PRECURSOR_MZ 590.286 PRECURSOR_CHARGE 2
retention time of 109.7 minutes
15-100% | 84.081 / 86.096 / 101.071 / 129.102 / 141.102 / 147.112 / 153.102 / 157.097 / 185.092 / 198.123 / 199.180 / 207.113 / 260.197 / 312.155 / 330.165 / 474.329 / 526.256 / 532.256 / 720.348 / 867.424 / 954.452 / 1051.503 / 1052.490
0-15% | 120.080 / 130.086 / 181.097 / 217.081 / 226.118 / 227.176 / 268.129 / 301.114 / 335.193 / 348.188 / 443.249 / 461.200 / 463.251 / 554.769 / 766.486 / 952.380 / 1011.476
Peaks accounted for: none
Best hit: none found
Observed mass: 1178.557 Da

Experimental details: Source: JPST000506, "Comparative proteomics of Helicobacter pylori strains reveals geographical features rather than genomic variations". The sample: organism: Helicobacter pylori. Peptides were produced with trypsin as the protease.